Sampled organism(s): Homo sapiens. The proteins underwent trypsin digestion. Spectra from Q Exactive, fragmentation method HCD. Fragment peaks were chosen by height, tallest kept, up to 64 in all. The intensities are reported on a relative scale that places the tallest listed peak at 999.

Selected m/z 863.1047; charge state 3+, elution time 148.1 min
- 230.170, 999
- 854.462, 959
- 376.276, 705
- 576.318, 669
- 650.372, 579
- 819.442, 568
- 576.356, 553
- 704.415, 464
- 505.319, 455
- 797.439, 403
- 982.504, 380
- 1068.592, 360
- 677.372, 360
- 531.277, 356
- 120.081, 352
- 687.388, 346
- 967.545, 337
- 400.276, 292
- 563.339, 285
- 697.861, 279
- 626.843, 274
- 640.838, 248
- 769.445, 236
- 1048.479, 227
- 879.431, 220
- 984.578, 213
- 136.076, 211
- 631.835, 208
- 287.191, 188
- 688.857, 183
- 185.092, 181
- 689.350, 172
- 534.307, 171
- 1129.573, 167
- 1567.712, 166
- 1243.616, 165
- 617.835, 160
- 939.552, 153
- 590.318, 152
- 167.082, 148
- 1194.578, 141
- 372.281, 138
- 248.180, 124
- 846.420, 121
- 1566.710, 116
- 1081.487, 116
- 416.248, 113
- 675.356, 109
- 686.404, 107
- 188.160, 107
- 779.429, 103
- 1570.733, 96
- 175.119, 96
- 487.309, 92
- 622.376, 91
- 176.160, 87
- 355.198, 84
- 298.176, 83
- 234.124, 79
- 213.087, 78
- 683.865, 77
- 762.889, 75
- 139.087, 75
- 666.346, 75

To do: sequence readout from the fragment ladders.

The neutral mass of the precursor (m/z 863.1047, 3+) is 2586.292 Da.

Here is the y series, read from the C-terminus and starting from water plus a proton (19.018):
y1 376.276: +357.258 = K(+229.16)
y2 505.319: +129.043 = E
y3 576.356: +71.037 = A
y4 704.415: +128.059 = Q
y5 819.442: +115.027 = D
y6 982.504: +163.062 = Y
y7 1129.573: +147.069 = F
MH+ minus the last y ion: 1457.73 = a gap of unknown composition

For the b series, read from the N-terminus and start from a proton (1.007):
b1 287.191: +286.184 = G with the terminal +229.16
b2 400.276: +113.085 = L/I
b3 563.339: +163.063 = Y
b4 650.372: +87.033 = S
b5 797.439: +147.067 = F
b6 854.462: +57.023 = G
b7 967.545: +113.083 = L/I
b9 1243.616: +276.071 = possibly E + M(+15.99)

Given the precursor mass, the b ion at 1243.616 and the y ion at 1129.573 break bonds that are 215.12 apart: a gap of unknown composition

These singly charged ions give only part of the sequence: [TMT6plex]-GLYSFGL{276.071}{215.12}FYDQAEK[TMT6plex]. Each L may be isoleucine.

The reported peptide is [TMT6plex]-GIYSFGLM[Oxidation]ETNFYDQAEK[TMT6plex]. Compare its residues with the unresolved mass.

276.071: M[Oxidation]E, 276.078 by calculation
215.12: TN, 215.091 by calculation
Calculated mass 2586.272 Da; observed 2586.292 Da.

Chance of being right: 90%
Interpreted peaks:
y1	376.276
y2	505.319
y3	576.356
y4	704.415
y5	819.442
y6	982.504
y7	1129.573
b1	287.191
b2	400.276
b3	563.339
b4	650.372
b5	797.439
b6	854.462
b7	967.545
b9	1243.616
y2-H2O	487.309
y4-H2O	686.404
y4-NH3	687.388
b5-H2O	779.429
a2	372.281
a4	622.376
a5	769.445
a7	939.552
immonium F	120.081
immonium Y	136.076
tag ion	230.170